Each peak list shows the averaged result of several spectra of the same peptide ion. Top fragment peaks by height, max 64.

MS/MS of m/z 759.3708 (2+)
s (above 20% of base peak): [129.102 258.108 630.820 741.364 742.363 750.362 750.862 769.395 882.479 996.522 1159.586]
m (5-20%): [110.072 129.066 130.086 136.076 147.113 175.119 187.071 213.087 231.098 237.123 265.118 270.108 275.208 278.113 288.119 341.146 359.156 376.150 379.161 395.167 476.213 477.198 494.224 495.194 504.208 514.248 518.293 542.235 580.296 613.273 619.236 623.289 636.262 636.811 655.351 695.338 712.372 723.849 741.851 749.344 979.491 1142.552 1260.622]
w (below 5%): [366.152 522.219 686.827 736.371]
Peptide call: AGETYNIGGHNEKK
Reliability: almost certain, 99%
PTMs: none; Explained intensity: 78%; Cleavages seen: 12 of 13; Taxon: Escherichia coli; Order not fixed by the main ion series: N11-E12
Peak labels: 147.113 y1+, 275.208 y2+, 518.293 y4+, 655.351 y5+, 712.372 y6+, 769.395 y7+, 882.479 y8+, 996.522 y9+, 1159.586 y10+, 580.296 y10++, 1260.622 y11+, 630.820 y11++, 695.338 y12++, 723.849 y13++, 129.066 b2+, 258.108 b3+, 359.156 b4+, 522.219 b5+, 636.262 b6+, 749.344 b7+, 129.102 y1-H2O+, 130.086 y1-NH3+, 979.491 y9-NH3+, 1142.552 y10-NH3+, 686.827 y12-NH3++, 341.146 b4-H2O+, 504.208 b5-H2O+, 619.236 b6-NH3+, 494.224 a5+, 750.362 p-H2O++, 750.862 p-NH3++, 187.071 int(GE), 213.087 int(ET-H2O), 231.098 int(ET), 237.123 int(TY-CO), 265.118 int(TY), 270.108 int(GET-H2O), 278.113 int(YN), 288.119 int(GET), 366.152 int(GGHN), 379.161 int(TYN), 110.072 immonium H, 136.076 immonium Y

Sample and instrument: Species sampled: Escherichia coli. Fragmentation technique: HCD.